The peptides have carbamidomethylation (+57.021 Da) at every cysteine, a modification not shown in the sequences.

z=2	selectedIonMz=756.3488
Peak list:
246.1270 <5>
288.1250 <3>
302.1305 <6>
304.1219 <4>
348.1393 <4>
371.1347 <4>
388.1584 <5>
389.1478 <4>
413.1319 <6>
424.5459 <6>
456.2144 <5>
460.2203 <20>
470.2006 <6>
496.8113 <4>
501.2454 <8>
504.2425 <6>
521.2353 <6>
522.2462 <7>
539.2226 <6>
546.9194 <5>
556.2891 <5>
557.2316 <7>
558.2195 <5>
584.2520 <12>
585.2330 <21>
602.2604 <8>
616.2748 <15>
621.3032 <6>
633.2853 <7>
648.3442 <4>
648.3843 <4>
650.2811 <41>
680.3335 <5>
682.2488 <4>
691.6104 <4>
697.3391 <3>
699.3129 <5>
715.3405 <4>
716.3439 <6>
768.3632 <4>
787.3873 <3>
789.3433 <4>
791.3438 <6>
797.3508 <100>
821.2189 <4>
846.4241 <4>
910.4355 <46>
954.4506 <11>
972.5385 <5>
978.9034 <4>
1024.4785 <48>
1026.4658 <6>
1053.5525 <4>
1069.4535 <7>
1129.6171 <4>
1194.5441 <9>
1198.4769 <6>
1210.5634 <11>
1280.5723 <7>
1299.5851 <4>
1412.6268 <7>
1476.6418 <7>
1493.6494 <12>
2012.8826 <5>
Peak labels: 302.1305 b3; 371.1347 internal DSW-H2O; 389.1478 internal DSW; 470.2006 b4-H2O; 501.2454 internal SWNL; 504.2425 internal NLFE; 521.2353 y4; 584.2520 b5-H2O; 585.2330 b5-NH3; 602.2604 b5; 650.2811 y5; 697.3391 b6-H2O; 715.3405 b6; 797.3508 y6; 910.4355 y7; 1024.4785 y8; 1210.5634 y9; 1280.5723 y10-NH3; 1412.6268 y11
Peptide call: VDSWNLFEENMK
Estimated confidence: firm, 99%
Lower-ranked matches: -
PTMs: none
Formula: C67H98N16O22S
Theoretical neutral mass: 1510.6762 Da
Precursor mass error: +4.5 ppm
Bond coverage: 7 of 11
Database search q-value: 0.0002
Precursor neutral mass: 1510.683 Da

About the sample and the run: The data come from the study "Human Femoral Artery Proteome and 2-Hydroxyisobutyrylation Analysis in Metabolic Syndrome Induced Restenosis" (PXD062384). Sampled organism(s): Homo sapiens. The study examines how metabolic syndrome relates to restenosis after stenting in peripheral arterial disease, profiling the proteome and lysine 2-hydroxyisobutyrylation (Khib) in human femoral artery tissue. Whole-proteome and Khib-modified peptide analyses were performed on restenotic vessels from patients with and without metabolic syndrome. Enzymatic digestion was performed using trypsin. Note that the instrument was timsTOF Pro. Fragments with a clear isotope pattern were recalculated as singly charged ions.